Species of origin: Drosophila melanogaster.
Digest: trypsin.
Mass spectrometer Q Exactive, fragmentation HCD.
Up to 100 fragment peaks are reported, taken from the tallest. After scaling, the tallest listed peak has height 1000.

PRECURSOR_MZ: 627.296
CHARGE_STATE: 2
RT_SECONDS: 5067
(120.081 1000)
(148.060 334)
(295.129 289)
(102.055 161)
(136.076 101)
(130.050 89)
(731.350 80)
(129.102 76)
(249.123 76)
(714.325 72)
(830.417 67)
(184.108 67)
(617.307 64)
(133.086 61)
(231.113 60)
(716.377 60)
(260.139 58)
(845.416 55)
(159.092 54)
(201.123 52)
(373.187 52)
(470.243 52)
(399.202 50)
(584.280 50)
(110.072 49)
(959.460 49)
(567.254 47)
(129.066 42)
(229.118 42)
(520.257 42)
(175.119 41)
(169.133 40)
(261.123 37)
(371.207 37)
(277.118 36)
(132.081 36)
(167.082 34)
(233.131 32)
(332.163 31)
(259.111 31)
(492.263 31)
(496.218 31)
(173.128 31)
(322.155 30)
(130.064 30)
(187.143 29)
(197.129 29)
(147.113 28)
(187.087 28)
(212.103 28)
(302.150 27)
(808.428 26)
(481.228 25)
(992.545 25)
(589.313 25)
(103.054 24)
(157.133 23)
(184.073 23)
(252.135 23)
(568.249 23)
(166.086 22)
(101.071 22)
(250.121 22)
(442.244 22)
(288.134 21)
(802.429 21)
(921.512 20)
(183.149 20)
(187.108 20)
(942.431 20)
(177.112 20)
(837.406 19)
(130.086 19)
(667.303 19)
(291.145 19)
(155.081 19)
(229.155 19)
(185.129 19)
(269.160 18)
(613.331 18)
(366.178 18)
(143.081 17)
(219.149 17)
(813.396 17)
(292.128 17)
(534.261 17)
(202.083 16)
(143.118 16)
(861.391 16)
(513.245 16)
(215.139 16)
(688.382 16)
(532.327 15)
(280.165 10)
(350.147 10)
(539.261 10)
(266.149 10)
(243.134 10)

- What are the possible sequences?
  NPPGFAFVEFE, 99%

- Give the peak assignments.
  imm E at 102.06, imm F at 120.08, y1-H2O+ at 130.05, y1+ at 148.06, int. PG at 155.08, a2+ at 184.11, int. VE-CO at 201.12, b2+ at 212.10, int. VE at 229.12, int. PPG at 252.14, y2-H2O+ at 277.12, b3-H2O+ at 291.15, b3-NH3+ at 292.13, y2+ at 295.13, int. PGF at 302.15, b4+ at 366.18, int. PGFA at 373.19, int. PPGF at 399.20, b5-NH3+ at 496.22, b5+ at 513.25, int. PGFAF at 520.26, b6-NH3+ at 567.25, b6+ at 584.28, int. PPGFAF at 617.31, b7-NH3+ at 714.33, b7+ at 731.35, a8+ at 802.43, b8-NH3+ at 813.40, b8+ at 830.42, b9-NH3+ at 942.43, b9+ at 959.46

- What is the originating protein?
  RNA-binding protein 1 (Rbp1, Q02427), residues 45 to 55; the same sequence is also encoded elsewhere (other genes: 6).

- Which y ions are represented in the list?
  y1 and y2.

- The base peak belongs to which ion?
  What appears at m/z 120.081 is imm F, namely the immonium ion of phenylalanine.